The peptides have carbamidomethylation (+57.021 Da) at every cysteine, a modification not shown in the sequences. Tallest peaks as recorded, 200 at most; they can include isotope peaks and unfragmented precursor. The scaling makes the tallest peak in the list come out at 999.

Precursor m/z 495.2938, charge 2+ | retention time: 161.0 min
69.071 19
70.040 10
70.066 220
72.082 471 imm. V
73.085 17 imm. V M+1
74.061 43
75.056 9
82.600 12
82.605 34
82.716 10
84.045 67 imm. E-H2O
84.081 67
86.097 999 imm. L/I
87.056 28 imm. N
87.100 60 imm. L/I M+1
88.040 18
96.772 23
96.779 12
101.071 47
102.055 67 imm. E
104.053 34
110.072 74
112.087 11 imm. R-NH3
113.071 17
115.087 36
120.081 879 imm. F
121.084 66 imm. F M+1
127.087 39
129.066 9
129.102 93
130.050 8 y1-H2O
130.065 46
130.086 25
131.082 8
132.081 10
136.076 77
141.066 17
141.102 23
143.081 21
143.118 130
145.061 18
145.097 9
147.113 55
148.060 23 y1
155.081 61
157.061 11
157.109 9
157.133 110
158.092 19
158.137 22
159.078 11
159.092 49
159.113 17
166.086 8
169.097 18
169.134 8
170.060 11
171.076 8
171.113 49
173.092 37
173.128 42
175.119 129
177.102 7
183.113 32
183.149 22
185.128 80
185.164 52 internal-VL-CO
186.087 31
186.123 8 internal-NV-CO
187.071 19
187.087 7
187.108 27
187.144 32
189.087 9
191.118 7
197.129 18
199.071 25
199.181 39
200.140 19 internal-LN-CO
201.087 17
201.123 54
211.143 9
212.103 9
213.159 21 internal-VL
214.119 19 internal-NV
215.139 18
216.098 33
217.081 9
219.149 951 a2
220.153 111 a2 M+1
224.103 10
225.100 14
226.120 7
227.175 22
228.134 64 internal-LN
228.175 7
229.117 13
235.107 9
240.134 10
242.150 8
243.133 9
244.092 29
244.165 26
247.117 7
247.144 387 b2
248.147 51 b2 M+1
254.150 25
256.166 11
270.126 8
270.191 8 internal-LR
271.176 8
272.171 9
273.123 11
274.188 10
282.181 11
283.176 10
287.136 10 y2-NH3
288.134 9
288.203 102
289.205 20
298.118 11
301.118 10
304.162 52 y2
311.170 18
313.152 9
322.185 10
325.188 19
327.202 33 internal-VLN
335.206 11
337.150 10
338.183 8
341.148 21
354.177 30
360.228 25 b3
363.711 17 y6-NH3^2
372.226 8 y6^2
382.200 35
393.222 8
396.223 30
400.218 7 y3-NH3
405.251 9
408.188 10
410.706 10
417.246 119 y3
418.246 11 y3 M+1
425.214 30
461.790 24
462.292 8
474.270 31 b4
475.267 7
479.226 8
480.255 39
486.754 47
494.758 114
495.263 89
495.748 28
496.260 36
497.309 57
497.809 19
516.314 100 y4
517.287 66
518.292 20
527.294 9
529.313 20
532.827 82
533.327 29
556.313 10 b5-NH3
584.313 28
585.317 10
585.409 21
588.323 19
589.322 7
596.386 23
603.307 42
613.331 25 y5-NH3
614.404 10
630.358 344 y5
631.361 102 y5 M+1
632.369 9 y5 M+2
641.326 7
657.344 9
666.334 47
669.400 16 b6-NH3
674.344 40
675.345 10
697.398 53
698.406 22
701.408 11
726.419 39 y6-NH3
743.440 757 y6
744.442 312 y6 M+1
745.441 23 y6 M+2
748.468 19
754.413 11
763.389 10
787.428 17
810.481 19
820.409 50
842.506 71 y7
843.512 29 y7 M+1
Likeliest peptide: FVLNVLRE - firm, 99%
PTMs: none
Formula: C46H76N12O12
Monoisotopic mass: 988.5706 Da
Error: +2.5 ppm
Backbone bonds with an ion: 7 of 7
Neutral mass: 988.573 Da

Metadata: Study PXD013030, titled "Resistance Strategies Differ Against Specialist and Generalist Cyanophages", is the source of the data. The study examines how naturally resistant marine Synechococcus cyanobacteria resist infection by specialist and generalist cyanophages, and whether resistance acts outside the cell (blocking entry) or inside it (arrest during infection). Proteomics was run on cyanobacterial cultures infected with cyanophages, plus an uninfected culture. Sample details: organism: Synechococcus; treatment: cyanophage infection. Digest: trypsin. How were the spectra acquired? On Q Exactive, using HCD.